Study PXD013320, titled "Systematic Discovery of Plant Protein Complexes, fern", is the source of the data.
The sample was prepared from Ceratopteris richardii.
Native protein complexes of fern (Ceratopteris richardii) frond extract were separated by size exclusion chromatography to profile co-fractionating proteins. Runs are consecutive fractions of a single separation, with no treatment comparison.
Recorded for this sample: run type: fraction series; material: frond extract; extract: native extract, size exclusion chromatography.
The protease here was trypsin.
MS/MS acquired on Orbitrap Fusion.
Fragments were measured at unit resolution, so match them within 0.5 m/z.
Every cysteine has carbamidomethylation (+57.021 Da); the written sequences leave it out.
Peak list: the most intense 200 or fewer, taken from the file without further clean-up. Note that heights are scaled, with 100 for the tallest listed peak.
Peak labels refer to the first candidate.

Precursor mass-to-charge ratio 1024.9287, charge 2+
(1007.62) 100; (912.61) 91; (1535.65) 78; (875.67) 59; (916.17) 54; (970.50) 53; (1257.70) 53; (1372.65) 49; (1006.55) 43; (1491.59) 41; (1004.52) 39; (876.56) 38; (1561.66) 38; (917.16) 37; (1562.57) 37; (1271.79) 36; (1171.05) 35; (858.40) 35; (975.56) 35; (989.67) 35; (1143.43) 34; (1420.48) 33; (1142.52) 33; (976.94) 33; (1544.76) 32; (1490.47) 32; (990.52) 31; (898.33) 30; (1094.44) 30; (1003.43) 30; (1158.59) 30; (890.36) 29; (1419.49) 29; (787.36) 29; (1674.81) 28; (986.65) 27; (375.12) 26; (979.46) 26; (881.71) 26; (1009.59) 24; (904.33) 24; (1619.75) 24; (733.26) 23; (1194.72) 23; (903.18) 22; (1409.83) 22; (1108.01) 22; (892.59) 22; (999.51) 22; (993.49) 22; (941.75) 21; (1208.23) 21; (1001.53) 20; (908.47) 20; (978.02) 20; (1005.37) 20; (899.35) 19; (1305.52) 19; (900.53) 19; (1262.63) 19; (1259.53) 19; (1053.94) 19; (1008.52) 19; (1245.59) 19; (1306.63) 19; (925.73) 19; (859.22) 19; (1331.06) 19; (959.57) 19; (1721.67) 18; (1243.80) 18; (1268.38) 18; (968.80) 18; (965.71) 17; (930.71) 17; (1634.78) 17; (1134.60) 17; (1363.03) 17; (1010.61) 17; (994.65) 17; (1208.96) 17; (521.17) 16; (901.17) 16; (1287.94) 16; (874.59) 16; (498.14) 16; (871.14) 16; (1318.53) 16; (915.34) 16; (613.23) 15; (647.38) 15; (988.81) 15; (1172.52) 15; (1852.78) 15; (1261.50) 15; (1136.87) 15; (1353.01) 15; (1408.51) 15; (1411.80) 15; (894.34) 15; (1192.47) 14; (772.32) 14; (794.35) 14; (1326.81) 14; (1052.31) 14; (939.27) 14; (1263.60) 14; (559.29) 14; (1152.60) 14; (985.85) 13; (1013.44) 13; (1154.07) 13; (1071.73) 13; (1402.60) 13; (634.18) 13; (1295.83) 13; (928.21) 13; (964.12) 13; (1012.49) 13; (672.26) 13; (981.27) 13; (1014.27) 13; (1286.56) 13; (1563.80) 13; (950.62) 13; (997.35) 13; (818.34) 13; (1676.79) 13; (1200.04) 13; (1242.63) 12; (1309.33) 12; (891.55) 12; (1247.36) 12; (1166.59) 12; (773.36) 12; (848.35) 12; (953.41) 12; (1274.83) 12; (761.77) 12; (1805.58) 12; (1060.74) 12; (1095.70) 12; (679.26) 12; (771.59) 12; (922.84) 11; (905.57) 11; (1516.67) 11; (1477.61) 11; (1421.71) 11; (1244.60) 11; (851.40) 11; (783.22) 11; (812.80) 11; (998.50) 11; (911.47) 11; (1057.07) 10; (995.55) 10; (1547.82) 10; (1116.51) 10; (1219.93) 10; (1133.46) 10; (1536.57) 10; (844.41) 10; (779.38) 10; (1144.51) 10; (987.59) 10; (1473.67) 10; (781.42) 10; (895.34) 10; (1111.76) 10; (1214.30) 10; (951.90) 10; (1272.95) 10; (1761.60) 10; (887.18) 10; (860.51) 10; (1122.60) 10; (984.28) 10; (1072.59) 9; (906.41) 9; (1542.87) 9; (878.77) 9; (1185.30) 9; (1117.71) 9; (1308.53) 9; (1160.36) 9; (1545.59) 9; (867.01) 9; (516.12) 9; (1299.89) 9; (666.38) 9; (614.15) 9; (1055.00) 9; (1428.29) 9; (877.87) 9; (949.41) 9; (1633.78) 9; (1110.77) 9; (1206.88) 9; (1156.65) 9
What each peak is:
- 672.26: y6
- 787.36: y7 +D
- 916.17: y8 +E
- 1142.52: y10 +LL
- 1305.52: y11 +Y
- 1419.49: y12 +N
- 1490.47: y13 +A
- 1561.66: y14 +A
- 1674.81: y15 +L
- 375.12: b3 +NEM
- 559.29: b5 +LA
- 1133.46: b10
- 1262.63: b11 +E
- 613.23: b6-NH3
- 890.36: b8-NH3
- 1003.43: b9-NH3
- 1116.51: b10-NH3
- 1245.59: b11-NH3
- 891.55: b8-NH3 iso1
- 917.16: y8 iso1
- 1263.60: b11 iso1
- 1306.63: y11 iso1
- 1562.57: y14 iso1
Hits: {"NEMLAANYLLEDHGDNDD": 0.99}
Matched intensity: 15%
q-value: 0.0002
Protein: Ubiquitin receptor RAD23 (KP509_18G040300, A0A8T2SNW9)
Observed mass: 2047.843 Da
Order not fixed by the main ion series: N1-M3, H13-D18